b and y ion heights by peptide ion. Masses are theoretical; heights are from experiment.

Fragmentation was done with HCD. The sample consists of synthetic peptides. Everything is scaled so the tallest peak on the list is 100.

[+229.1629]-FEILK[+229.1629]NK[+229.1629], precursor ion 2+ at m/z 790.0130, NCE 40
- (376.276,72) "y1"
- (377.239,34) "b1"
- (490.319,35) "y2"
- (506.281,100) "b2"
- (537.376,12) "y5++"
- (545.357,8) "b5++"
- (602.379,7) "b6++"
- (619.365,56) "b3"
- (732.449,39) "b4"
- (847.577,31) "y3"
- (960.661,33) "y4"
- (1073.745,20) "y5"
- (1089.707,25) "b5"
- (1202.787,25) "y6"
- (1203.750,18) "b6"

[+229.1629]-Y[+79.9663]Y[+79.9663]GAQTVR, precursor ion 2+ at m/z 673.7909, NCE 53
- (175.119,100) "y1"
- (274.187,21) "y2"
- (375.235,12) "y3"
- (473.200,40) "b1"
- (503.294,5) "y4"
- (574.331,6) "y5"
- (631.352,5) "y6"
- (716.230,14) "b2"
- (773.251,35) "b3"
- (844.288,9) "b4"
- (874.382,2) "y7"
- (972.347,2) "b5"

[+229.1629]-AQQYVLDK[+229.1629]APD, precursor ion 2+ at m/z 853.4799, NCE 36
- (231.098,22) "y2"
- (301.207,64) "b1"
- (302.135,2) "y3"
- (557.324,65) "b3"
- (659.393,84) "y4"
- (702.916,100) "b8++"
- (720.388,61) "b4"
- (738.435,84) "b9++"
- (774.419,24) "y5"
- (786.961,5) "b10++"
- (819.456,53) "b5"
- (887.504,26) "y6"
- (932.540,23) "b6"
- (986.572,14) "y7"
- (1047.567,74) "b7"
- (1149.635,14) "y8"
- (1277.694,5) "y9"
- (1404.825,2) "b8"
- (1405.752,4) "y10"

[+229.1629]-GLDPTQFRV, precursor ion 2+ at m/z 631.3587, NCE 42
- (274.187,2) "y2"
- (287.192,12) "b1"
- (400.276,13) "b2"
- (421.256,3) "y3"
- (515.303,100) "b3"
- (549.314,1) "y4"
- (572.819,2) "b8++"
- (612.355,3) "b4"
- (650.362,1) "y5"
- (713.403,8) "b5"
- (747.415,67) "y6"
- (841.462,6) "b6"
- (988.530,2) "b7"

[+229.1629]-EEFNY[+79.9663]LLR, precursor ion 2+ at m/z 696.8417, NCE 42
- (175.119,100) "y1"
- (288.203,16) "y2"
- (359.213,28) "b1"
- (401.287,7) "y3"
- (488.255,35) "b2"
- (635.324,22) "b3"
- (644.317,4) "y4"
- (749.367,67) "b4"
- (758.360,5) "y5"
- (905.428,11) "y6"
- (992.396,22) "b5"
- (1034.471,5) "y7"
- (1105.480,5) "b6"

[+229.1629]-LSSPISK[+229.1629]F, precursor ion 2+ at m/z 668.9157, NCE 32
- (166.086,8) "y1"
- (343.254,63) "b1"
- (430.286,31) "b2"
- (517.318,44) "b3"
- (523.344,12) "y2"
- (586.376,56) "b7++"
- (610.376,32) "y3"
- (723.460,9) "y4"
- (727.455,18) "b5"
- (814.487,13) "b6"
- (820.513,86) "y5"
- (907.545,39) "y6"
- (994.577,100) "y7"

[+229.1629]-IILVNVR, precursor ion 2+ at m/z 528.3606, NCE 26
- (175.119,70) "y1"
- (274.187,6) "y2"
- (343.254,69) "b1"
- (456.338,27) "b2"
- (487.299,10) "y4"
- (569.422,44) "b3"
- (600.383,23) "y5"
- (668.491,41) "b4"
- (713.467,100) "y6"
- (782.534,72) "b5"
- (881.602,50) "b6"

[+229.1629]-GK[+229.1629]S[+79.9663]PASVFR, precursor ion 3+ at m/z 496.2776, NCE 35
- (175.119,48) "y1"
- (287.192,3) "b1"
- (322.187,4) "y2"
- (322.728,19) "b2++"
- (406.228,28) "b3++"
- (421.256,5) "y3"
- (490.273,45) "b5++"
- (508.288,10) "y4"
- (579.325,3) "y5"
- (583.323,4) "b7++"
- (656.857,8) "b8++"
- (676.378,100) "y6"

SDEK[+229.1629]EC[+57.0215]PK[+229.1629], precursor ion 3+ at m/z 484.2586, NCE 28
- (203.066,14) "b2"
- (237.168,15) "y2++"
- (317.183,3) "y3++"
- (332.109,3) "b3"
- (345.187,9) "b4++"
- (376.276,17) "y1"
- (409.708,6) "b5++"
- (473.328,100) "y2"
- (489.724,2) "b6++"
- (560.333,6) "y5++"
- (624.855,4) "y6++"
- (633.359,11) "y3"
- (689.367,12) "b4"
- (762.402,4) "y4"
- (818.409,13) "b5"
- (978.440,2) "b6"

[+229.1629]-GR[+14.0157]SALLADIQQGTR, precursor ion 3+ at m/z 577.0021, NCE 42
- (175.119,17) "y1"
- (229.158,3) "b2++"
- (272.674,3) "b3++"
- (276.167,2) "y2"
- (287.192,2) "b1"
- (308.192,6) "b4++"
- (333.188,9) "y3"
- (364.734,10) "b5++"
- (421.276,11) "b6++"
- (456.795,7) "b7++"
- (461.247,12) "y4"
- (514.309,100) "b8++"
- (570.851,8) "b9++"
- (589.305,15) "y5"
- (615.378,2) "b4"
- (634.880,7) "b10++"
- (698.909,1) "b11++"
- (702.389,29) "y6"
- (728.462,5) "b5"
- (817.416,14) "y7"
- (841.546,2) "b6"
- (888.453,18) "y8"
- (912.583,1) "b7"
- (1001.537,9) "y9"
- (1027.610,12) "b8"
- (1114.621,3) "y10"
- (1140.694,1) "b9"
- (1185.659,2) "y11"
- (1272.691,2) "y12"

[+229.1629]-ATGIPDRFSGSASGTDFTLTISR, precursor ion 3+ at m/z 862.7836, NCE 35
- (175.119,44) "y1"
- (262.151,10) "y2"
- (301.207,29) "b1"
- (375.235,5) "y3"
- (402.255,10) "b2"
- (459.276,29) "b3"
- (470.774,24) "b7++"
- (476.283,12) "y4"
- (572.361,85) "b4"
- (589.367,12) "y5"
- (616.335,5) "b10++"
- (659.851,7) "b11++"
- (690.414,15) "y6"
- (695.370,17) "b12++"
- (738.886,15) "b13++"
- (767.397,5) "b14++"
- (784.440,46) "b6"
- (817.920,10) "b15++"
- (837.483,90) "y7"
- (875.434,100) "b16++"
- (901.955,83) "y17++"
- (948.968,22) "b17++"
- (952.510,12) "y8"
- (999.492,32) "b18++"
- (1007.995,20) "y19++"
- (1056.034,10) "b19++"
- (1064.537,7) "y20++"
- (1093.048,12) "y21++"
- (1106.558,17) "b20++"
- (1110.579,22) "y10"
- (1143.572,24) "y22++"
- (1197.611,29) "y11"
- (1206.616,27) "b22++"
- (1268.648,17) "y12"
- (1412.702,10) "y14"
- (1499.734,12) "y15"
- (1646.802,7) "y16"

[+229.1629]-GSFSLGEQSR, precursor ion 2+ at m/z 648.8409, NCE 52
- (175.119,81) "y1"
- (262.151,19) "y2"
- (287.192,37) "b1"
- (374.224,78) "b2"
- (390.210,21) "y3"
- (519.252,5) "y4"
- (521.292,70) "b3"
- (576.274,6) "y5"
- (608.324,100) "b4"
- (689.358,4) "y6"
- (721.408,14) "b5"
- (776.390,3) "y7"
- (778.430,19) "b6"
- (907.472,2) "b7"

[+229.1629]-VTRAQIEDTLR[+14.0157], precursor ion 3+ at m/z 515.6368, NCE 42
- (189.135,100) "y1"
- (293.697,9) "b3++"
- (302.219,7) "y2"
- (329.239,14) "b1"
- (393.245,11) "b5++"
- (403.266,46) "y3"
- (430.286,11) "b2"
- (449.787,3) "b6++"
- (514.309,12) "b7++"
- (518.293,22) "y4"
- (558.312,2) "y9++"
- (571.822,72) "b8++"
- (608.836,13) "y10++"
- (622.346,14) "b9++"
- (647.336,27) "y5"
- (657.424,7) "b4"
- (678.888,4) "b10++"
- (760.420,19) "y6"
- (888.479,6) "y7"
- (959.516,9) "y8"
- (1142.637,4) "b8"

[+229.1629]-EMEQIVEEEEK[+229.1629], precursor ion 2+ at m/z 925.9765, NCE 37
- (359.213,66) "b1"
- (376.276,51) "y1"
- (490.253,31) "b2"
- (505.318,31) "y2"
- (619.296,61) "b3"
- (634.361,25) "y3"
- (747.354,100) "b4"
- (763.404,24) "y4"
- (860.439,54) "b5"
- (892.446,28) "y5"
- (959.507,28) "b6"
- (991.515,32) "y6"
- (1088.550,18) "b7"
- (1104.599,13) "y7"
- (1217.592,11) "b8"
- (1232.657,7) "y8"
- (1346.635,7) "b9"
- (1361.700,5) "y9"
- (1475.677,5) "b10"
- (1492.740,6) "y10"